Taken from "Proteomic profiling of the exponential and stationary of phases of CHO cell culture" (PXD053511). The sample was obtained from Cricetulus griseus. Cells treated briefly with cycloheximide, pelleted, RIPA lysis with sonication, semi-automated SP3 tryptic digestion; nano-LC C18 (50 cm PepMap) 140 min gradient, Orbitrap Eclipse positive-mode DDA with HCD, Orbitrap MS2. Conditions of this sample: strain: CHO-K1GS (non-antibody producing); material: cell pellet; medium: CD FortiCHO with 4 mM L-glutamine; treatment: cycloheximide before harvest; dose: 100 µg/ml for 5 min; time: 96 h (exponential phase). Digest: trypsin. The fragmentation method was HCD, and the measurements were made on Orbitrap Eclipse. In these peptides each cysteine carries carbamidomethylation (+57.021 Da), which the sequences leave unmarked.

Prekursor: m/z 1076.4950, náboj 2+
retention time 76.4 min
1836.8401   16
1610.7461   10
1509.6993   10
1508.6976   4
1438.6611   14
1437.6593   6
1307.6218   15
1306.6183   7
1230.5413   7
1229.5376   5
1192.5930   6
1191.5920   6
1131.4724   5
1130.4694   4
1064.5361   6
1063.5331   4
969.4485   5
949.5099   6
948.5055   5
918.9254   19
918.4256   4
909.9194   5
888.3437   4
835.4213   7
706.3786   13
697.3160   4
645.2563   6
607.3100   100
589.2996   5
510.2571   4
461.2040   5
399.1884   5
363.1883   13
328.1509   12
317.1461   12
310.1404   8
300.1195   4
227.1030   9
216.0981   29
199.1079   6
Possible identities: {"SQTPETAMDQDLEVPFSEK": 0.99}
PTMs: none
Error: +3.6 ppm
Intensity explained: 71%
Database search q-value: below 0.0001
Stretches of unproven order: S1-Q2, P4-T6, S17-K19
Assigned peaks:
int(TP): 199.1079
b2: 216.0981
int(PE): 227.1030
b3-NH3: 300.1195
int(TPE-H2O): 310.1404
b3: 317.1461
int(TPE): 328.1509
y3: 363.1883
int(PETA): 399.1884
int(PFSE): 461.2040
y4: 510.2571
y5-H2O: 589.2996
y5: 607.3100
int(PETAMD): 645.2563
b7-H2O: 697.3160
y6: 706.3786
y7: 835.4213
y16-NH3(2+): 909.9194
y16(2+): 918.4256
y8: 948.5055
y8 M+1: 949.5099
y9: 1063.5331
y10: 1191.5920
y10 M+1: 1192.5930
y11: 1306.6183
y12: 1437.6593
y13: 1508.6976